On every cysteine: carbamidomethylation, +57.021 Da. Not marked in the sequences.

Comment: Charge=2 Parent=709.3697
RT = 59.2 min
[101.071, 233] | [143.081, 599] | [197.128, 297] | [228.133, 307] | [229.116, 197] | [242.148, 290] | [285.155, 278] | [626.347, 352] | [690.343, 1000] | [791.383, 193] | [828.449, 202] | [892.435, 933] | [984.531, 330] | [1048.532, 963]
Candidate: AAVQGVTTPM[Oxidation]DIAK
How sure: 90%
Formula: C60H104N16O21S
Calculated mass: 1416.7283 Da
Precursor error: -2.4 ppm
Share of listed intensity explained: 92%
Bond coverage: 6 of 13
Source protein: threonine--tRNA ligase (CHLRE_06g273300v5, A0A2K3DNH7)
Protein positions: 57-70
Protein's organism: Chlamydomonas reinhardtii
Residues the ladder does not order: G5-V6, P9-K14
Marked peaks: immonium Q (101.071), b2 (143.081), VQ internal (228.133), DI internal (229.116), b3 (242.148), VQG internal (285.155), y6-CH4SO (626.347), y6 (690.343), y7 (791.383), y8 (892.435), y10-CH4SO (984.531), y10 (1048.532)

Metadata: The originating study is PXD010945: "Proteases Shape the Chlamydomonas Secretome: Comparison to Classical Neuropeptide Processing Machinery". Source organism: Chlamydomonas reinhardtii. Conditions of this sample: material: soluble secretome of mating gametes; extract: SDS-PAGE gel slice, tryptic digest. The enzyme used for digestion was trypsin. The instrument was Orbitrap Fusion.